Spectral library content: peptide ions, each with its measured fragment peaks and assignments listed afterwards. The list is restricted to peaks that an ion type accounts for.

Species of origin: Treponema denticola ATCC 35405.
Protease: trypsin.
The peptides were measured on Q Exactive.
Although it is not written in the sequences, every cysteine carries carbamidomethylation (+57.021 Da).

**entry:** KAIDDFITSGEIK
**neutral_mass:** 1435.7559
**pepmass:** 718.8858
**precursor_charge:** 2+
Ion m/z   Rel. Int. Annotation
120.081   177       Imm-F
129.102   999       y1-H2O
130.086   230       y1-NH3
147.113   338       y1
182.129   54        b2-H2O
183.113   82        b2-NH3
200.139   163       b2
260.197   236       y2
274.103   70        int(SGE)
295.212   106       b3-H2O
313.223   94        b3
344.145   72        int(IDD)
371.231   43        y3-H2O
375.152   77        int(TSGE)
378.129   107       int(DDF)
428.252   63        b4
446.265   84        y4
491.212   89        int(IDDF)
533.294   136       y5
543.279   64        b5
634.341   252       y6
690.345   66        b6
747.427   93        y7
803.428   80        b7
894.491   94        y8
1009.517  86        y9
1124.547  152       y10
1177.572  57        b11
1237.634  91        y11
1308.671  90        y12
//
Confidence in the match: high

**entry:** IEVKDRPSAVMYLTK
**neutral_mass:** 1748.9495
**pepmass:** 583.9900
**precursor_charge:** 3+
Ion m/z   Rel. Int. Annotation
129.102   768       y1-H2O
130.086   379       y1-NH3
136.076   573       Imm-Y
147.113   516       y1
159.076   53        int(SA)
215.139   999       a2
230.150   105       y2-H2O
243.134   597       b2
248.160   415       y2
249.160   79        int(YL-CO)
267.115   60        int(MY-CO)
277.155   48        int(YL)
295.111   46        int(MY)
361.244   82        y3
524.309   45        y4
548.308   66        b10^2
640.841   46        y11^2
655.350   61        y5
704.884   91        y12^2
754.420   178       y6
818.939   56        y14^2
1226.651  52        b11
1361.726  91        a12
1389.726  60        b12
//
Confidence in the match: high

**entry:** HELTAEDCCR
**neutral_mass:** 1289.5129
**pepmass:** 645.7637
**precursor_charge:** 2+
Ion m/z   Rel. Int. Annotation
133.043   27        Imm-C(cam)
158.093   28        y1-NH3
175.119   163       y1
197.129   16        int(LT-H2O)
215.140   55        int(LT)
239.114   630       a2
249.099   383       b2-H2O
267.109   999       b2
276.064   13        int(DC)
318.122   88        y2-NH3
321.070   43        int(CC)
335.150   24        y2
362.183   534       b3-H2O
380.193   72        b3
463.230   50        b4-H2O
478.155   86        y3-NH3
495.181   545       y3
534.266   14        b5-H2O
593.182   55        y4-NH3
610.208   226       y4
722.225   25        y5-NH3
739.250   112       y5
793.263   19        y6-NH3
810.284   209       y6
893.332   18        y7-H2O
911.334   496       y7
1024.420  851       y8
1135.453  102       y9-H2O
1153.462  454       y9
//
Confidence in the match: high

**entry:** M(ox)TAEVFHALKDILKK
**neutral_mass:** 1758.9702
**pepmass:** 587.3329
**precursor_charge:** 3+
Ion m/z   Rel. Int. Annotation
120.081   455       Imm-F
129.102   999       y1-H2O
130.086   238       y1-NH3
147.113   301       y1
185.092   45        b2-CH4SO
221.095   63        a2
249.091   112       b2
257.197   51        y2-H2O
275.208   125       y2
300.156   57        int(AEV)
356.169   47        int(FHA)
384.201   46        int(VFH)
470.301   52        int(LKDI)
501.373   45        y4
533.343   83        y9^2
606.879   62        y10^2
656.420   41        y11^2
744.502   55        y6
857.578   50        y7
928.620   90        y8
1065.673  43        y9
//
Confidence in the match: high